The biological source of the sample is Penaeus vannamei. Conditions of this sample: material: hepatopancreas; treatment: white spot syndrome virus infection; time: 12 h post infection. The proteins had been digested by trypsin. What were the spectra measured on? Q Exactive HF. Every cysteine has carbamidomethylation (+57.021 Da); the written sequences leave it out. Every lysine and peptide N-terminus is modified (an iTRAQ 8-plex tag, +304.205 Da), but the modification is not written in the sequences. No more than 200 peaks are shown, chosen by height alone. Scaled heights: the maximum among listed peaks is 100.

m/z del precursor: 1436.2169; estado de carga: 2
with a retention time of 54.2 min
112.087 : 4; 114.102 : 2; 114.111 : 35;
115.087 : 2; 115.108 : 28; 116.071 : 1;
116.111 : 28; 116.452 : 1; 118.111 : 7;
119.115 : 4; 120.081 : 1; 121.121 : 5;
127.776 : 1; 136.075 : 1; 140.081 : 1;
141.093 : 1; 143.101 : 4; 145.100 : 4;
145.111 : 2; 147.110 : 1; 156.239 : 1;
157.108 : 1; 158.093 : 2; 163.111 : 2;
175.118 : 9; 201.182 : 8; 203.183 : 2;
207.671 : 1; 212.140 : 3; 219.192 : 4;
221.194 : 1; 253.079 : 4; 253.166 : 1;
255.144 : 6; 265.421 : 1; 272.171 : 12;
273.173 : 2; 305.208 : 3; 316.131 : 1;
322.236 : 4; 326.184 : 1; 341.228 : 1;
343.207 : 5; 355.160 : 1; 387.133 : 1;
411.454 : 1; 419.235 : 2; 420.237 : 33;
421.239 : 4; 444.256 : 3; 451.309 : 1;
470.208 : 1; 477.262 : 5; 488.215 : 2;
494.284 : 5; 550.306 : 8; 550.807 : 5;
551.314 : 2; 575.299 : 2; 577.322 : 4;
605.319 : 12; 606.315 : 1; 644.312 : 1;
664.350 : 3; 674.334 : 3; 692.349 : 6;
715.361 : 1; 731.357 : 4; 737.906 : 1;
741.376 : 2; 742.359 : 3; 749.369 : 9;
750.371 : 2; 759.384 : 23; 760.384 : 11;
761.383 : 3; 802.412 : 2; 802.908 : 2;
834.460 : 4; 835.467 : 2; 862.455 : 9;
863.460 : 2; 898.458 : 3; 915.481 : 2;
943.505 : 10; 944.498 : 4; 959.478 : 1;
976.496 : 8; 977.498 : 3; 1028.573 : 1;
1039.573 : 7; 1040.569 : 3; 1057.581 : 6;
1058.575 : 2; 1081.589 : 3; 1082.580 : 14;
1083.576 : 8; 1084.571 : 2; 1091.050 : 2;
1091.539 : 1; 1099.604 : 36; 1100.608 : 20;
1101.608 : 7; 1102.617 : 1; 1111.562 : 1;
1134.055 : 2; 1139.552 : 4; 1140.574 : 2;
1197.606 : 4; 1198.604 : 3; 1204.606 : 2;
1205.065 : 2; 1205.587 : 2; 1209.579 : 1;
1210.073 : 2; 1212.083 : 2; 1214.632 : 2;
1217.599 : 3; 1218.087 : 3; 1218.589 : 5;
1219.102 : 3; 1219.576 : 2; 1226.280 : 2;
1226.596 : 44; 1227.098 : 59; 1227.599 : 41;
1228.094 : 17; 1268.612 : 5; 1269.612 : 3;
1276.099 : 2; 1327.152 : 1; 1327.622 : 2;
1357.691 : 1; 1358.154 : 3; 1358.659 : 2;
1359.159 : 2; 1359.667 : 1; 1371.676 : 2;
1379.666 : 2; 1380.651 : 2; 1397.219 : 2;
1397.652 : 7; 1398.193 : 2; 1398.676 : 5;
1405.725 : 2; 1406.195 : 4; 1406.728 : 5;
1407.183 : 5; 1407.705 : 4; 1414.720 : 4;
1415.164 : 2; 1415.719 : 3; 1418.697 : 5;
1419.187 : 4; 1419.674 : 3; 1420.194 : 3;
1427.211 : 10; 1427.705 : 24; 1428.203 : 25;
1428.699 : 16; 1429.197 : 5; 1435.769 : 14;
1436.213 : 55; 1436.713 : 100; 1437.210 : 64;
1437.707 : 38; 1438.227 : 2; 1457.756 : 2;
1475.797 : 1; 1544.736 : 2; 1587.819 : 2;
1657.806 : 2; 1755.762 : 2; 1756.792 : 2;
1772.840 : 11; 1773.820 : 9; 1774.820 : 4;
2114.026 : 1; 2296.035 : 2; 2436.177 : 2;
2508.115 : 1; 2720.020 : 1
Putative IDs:
1. DGQSGINYEEFLDALRPSMTAPR | 99%
Modified residues: only the fixed ones; Molecular formula: C117[13C]7H195N34[15N]O41S; Monoisotopic mass: 2870.4176 Da; Mass error: +0.6 ppm; Bonds covered: 21 of 22; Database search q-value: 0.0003; From protein: Crustacean calcium-binding protein 23 (C7M84_003730, A0A3R7QTG8); Residues: 298-320; Species: Penaeus vannamei
Peak labels:
ion	m/z
y1 +R	175.118
y2 +P	272.171
y3 +A	343.207
y4 +T	444.256
y5 +M	575.299
y7 +PS	759.384
y8 +R	915.481
y9 +L	1028.573
y10 +A	1099.604
y11 +D	1214.632
y12++ +L	664.350
y13++ +F	737.906
y14++ +E	802.412
y20++	1134.055
y22++ +GQ	1226.596
b1 +D	420.237
b2 +G	477.262
b3 +Q	605.319
b4 +S	692.349
b5 +G	749.369
b6 +I	862.455
b7 +N	976.496
b8 +Y	1139.552
b9 +E	1268.612
b10 +E	1397.652
b11 +F	1544.736
b12 +L	1657.806
b13 +D	1772.840
y1-H2O	157.108
y1-NH3	158.093
y2-NH3	255.144
y3-NH3	326.184
y6-H2O	644.312
y7-H2O	741.376
y7-NH3	742.359
y8-NH3	898.458
y10-H2O	1081.589
y10-NH3	1082.580
y11-NH3	1197.606
y13-NH3	1457.756
y22-H2O++	1217.599
b4-H2O	674.334
b5-H2O	731.357
b7-NH3	959.478
b18-NH3++	1140.574
b19-H2O++	1205.587
a3	577.322
a6	834.460
a8	1111.562
parent-H2O++	1427.211
parent-NH3++	1427.705
parent++	1436.213
internal-PSM	316.131
internal-ALR	341.228
internal-PSMTA	488.215
imm(R-NH3)	112.087
imm(Y)	136.075
tag reporter	114.102
tag reporter	114.111
tag reporter	115.108
tag reporter	116.111
tag reporter	118.111
tag reporter	119.115
tag reporter	121.121
y2 13C	273.173
b1 13C	421.239
b5 13C	750.371
y7 13C	760.384
y7 13C2	761.383
y14++ 13C	802.908
a6 13C	835.467
b6 13C	863.460
b7 13C	977.498
y10-NH3 13C	1083.576
y10-NH3 13C2	1084.571
y10 13C	1100.608
y10 13C2	1101.608
y10 13C3	1102.617
y11-NH3 13C	1198.604
y22++ 13C	1227.098
y22++ 13C2	1227.599
y22++ 13C3	1228.094
b9 13C	1269.612
parent-NH3++ 13C	1428.203
parent-NH3++ 13C2	1428.699
parent-NH3++ 13C3	1429.197
parent++ 13C	1436.713
parent++ 13C2	1437.210
parent++ 13C3	1437.707